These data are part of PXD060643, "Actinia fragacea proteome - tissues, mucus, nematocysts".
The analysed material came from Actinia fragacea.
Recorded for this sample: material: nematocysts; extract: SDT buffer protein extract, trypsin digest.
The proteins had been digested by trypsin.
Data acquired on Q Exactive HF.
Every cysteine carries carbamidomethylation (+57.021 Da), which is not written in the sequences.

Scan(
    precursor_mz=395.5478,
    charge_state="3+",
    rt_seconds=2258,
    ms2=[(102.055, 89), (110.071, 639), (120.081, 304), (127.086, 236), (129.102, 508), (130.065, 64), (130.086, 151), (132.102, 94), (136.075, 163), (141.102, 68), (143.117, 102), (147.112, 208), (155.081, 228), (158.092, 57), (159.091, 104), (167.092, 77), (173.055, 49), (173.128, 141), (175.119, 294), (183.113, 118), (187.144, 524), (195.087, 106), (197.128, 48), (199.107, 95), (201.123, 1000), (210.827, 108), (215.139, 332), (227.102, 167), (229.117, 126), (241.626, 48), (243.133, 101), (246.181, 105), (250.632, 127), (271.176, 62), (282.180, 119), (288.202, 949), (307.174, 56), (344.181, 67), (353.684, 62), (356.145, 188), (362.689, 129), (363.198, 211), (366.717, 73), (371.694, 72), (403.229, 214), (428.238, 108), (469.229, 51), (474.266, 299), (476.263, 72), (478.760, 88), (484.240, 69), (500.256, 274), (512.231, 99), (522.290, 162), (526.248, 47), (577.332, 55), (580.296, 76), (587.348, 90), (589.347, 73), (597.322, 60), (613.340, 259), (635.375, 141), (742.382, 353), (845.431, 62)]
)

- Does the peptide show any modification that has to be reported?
  No, none to report.

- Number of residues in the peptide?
  Length: 10 residues.

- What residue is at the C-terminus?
  Arginine [R].

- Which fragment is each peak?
  y1 +R at 175.119; y3 +TS at 363.198; y4 +H at 500.256; y4++ at 250.632; y5 +L at 613.340; y5++ at 307.174; y6 +E at 742.382; y6++ at 371.694; y7++ +L at 428.238; y8++ +T at 478.760; b2 +DL at 229.117; y1-NH3 at 158.092; y4-H2O++ at 241.626; y6-H2O++ at 362.689; a2 at 201.123; int. TLE at 344.181; immonium E at 102.055; immonium H at 110.071

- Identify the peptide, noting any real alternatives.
  DLTLELHTSR, 0.99
Likely also present: LKPEELADLR (3+), giving y2 at 288.202; y3 at 403.229; y4 at 474.266; y5 at 587.348; b5 at 597.322; y7 at 845.431